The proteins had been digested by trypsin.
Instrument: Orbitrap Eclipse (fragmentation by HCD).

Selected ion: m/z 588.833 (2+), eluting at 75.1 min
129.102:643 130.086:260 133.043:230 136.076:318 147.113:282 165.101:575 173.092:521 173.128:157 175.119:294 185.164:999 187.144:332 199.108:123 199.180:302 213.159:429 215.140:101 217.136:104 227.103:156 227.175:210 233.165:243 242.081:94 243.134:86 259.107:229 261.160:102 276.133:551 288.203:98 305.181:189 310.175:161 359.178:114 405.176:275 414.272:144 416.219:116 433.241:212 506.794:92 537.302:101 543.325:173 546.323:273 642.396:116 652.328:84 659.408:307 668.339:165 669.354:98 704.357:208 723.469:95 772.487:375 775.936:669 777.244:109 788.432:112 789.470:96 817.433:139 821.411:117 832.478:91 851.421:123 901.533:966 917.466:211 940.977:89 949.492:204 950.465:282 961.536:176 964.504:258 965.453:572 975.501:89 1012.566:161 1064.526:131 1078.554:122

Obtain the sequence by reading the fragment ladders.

The precursor's neutral mass is 1175.651 Da, given m/z 588.833 and charge 2+.

y series, read from the C-terminus, starting from water plus a proton (19.018):
y1 147.113: +128.095 = K
y3 305.181: +158.068 = possibly A + S, or G + T
y4 433.241: +128.060 = Q
y5 546.323: +113.082 = L/I
y6 659.408: +113.085 = L/I
y7 772.487: +113.079 = L/I
y8 901.533: +129.046 = E
Delta mass, final y ion to intact peptide (MH+): 275.13 = possibly F + Q, or K + M(+15.99)

b fragments, read from the N-terminus, starting with one proton (1.007):
b2 276.133: +275.126 = possibly F + Q, or K + M(+15.99)
b3 405.176: +129.043 = E

Partial sequence: {275.126}ELLLQ{158.068}K. L is written for L/I.

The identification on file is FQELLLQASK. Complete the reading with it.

- FQ: calculated 275.127, observed 275.126
- AS: calculated 158.069, observed 158.068
Whole peptide: calculated 1175.655 Da, measured 1175.651.

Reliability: almost certain
Fragment matches: y8 at 901.533 | y1-18 at 129.102 | b2 at 276.133 | y7 at 772.487 | y6 at 659.408 | y1 at 147.113 | b3 at 405.176 | y5 at 546.323 | y1-17 at 130.086 | b2-17 at 259.107 | y4 at 433.241 | y3 at 305.181